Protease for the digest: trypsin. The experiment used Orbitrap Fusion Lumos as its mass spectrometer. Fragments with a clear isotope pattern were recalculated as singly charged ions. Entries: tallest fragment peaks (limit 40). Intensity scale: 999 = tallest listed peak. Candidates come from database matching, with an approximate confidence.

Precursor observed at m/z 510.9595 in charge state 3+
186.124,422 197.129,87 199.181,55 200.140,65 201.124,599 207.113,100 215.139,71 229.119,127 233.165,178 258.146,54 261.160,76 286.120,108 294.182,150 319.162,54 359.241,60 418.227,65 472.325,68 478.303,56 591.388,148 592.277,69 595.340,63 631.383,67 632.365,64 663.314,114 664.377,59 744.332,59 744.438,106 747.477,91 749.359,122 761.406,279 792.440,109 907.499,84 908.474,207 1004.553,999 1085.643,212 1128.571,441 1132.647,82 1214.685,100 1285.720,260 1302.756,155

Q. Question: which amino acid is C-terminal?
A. Arginine (R).

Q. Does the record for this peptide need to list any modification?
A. No, nothing to report.

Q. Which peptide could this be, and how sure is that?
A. DIIGKPYGSQIAIR
Est. probability: 99%

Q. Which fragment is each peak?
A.
359.241,y3 +AIR
472.325,y4 +I
744.438,y7 +GSQ
907.499,y8 +Y
1004.553,y9 +P
1132.647,y10 +K
595.340,y11^2 +G
1302.756,y12 +I
229.119,b2 +DI
1285.720,y12-NH3
201.124,a2
186.124,int GK

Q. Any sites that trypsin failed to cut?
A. No site was missed.

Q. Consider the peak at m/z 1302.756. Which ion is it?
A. Assignment for m/z 1302.756: y12, i.e. the last 12 residues (IGKPYGSQIAIR), charge 1+.